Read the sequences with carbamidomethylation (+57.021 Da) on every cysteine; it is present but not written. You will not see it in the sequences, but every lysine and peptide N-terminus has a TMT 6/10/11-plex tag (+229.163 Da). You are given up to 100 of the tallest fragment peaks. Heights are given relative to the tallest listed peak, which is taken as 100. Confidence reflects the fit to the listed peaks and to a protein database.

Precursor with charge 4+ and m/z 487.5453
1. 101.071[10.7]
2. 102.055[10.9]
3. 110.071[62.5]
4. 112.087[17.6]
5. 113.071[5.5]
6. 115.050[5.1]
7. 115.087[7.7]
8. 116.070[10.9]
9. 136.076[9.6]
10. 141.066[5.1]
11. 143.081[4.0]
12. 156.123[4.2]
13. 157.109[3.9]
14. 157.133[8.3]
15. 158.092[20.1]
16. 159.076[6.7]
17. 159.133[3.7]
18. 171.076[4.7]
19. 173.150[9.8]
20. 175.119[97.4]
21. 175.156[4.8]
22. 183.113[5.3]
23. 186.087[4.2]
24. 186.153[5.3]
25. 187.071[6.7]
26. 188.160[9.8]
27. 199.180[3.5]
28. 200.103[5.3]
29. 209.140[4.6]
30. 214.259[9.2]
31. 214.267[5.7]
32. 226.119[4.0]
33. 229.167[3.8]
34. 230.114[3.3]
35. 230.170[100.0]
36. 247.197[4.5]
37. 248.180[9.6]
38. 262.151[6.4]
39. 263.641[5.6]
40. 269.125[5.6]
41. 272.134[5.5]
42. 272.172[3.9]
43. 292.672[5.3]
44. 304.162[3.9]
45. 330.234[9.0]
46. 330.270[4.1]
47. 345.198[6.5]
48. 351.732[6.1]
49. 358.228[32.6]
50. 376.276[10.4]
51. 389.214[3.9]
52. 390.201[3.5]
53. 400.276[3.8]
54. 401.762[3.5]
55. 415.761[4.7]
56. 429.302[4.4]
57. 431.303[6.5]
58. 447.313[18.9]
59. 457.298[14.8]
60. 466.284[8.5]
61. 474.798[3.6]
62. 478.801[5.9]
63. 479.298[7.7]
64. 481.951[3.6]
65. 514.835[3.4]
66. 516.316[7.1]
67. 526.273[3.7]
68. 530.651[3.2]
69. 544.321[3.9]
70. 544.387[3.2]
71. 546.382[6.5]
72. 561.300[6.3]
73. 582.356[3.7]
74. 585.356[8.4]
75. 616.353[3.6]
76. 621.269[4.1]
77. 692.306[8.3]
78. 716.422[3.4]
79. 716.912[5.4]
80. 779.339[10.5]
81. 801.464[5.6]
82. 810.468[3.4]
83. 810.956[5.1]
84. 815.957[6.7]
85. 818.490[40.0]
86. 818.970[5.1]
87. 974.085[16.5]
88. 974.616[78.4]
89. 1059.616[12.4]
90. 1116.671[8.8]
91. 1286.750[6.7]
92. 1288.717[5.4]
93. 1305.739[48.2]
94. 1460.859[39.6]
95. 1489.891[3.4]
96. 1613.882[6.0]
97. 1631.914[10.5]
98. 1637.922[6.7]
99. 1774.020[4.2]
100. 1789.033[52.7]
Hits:
- QVQNKTEKER - 99%
Modifications: only the fixed ones
Calculated mass: 1946.1518 Da
Explained intensity: 31%
Backbone bonds with an ion: 6 of 9
From protein: Nuclear pore complex protein Nup155 (NUP155, O75694)
Residues: 886-895
Species: Homo sapiens
Peak labels:
101.07  immonium Q
102.06  immonium E
112.09  immonium R-NH3
157.11  y1-H2O
158.09  y1-NH3
175.12  y1
230.17  cleaved tag
304.16  y2
330.23  a1
358.23  b1
429.30  a2
457.30  b2
530.65  y9^3
585.36  b3
974.09  parent^2
1286.75  b7

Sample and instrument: Species of origin: Homo sapiens. Recorded for this sample: material: esophageal biopsy; multiplexed: Barrett's esophagus, paired adjacent normal and non-Barrett's control biopsies. The proteins were cleaved with trypsin. Instrument: Q Exactive HF-X. Fragment m/z values are singly charged equivalents where a charge could be assigned, and as recorded otherwise.